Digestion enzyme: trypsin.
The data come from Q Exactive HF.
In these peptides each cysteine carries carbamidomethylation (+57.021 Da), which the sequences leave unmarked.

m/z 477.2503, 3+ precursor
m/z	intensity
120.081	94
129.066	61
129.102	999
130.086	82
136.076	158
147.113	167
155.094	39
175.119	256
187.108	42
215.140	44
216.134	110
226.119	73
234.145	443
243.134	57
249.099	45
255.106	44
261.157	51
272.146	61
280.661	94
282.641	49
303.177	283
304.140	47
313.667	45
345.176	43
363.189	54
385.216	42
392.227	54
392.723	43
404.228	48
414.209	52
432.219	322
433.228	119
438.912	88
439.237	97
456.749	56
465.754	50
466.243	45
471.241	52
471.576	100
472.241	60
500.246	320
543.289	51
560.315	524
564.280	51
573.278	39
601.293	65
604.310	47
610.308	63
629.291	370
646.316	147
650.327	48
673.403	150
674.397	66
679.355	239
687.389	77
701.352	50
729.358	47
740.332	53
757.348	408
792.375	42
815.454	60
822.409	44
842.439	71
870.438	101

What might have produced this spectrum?
DRLDEQIKEQR - high

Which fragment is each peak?
m/z 175.119: y1+
m/z 303.177: y2+
m/z 432.219: y3+
m/z 560.315: y4+
m/z 280.661: y4++
m/z 673.403: y5+
m/z 465.754: y7++
m/z 438.912: y10+++
m/z 385.216: b3+
m/z 500.246: b4+
m/z 629.291: b5+
m/z 757.348: b6+
m/z 870.438: b7+
m/z 414.209: y3-H2O+
m/z 543.289: y4-NH3+
m/z 272.146: y4-NH3++
m/z 392.227: y6-H2O++
m/z 392.723: y6-NH3++
m/z 456.749: y7-H2O++
m/z 255.106: b2-NH3+
m/z 601.293: a5+
m/z 842.439: a7+
m/z 471.576: precursor-NH3+++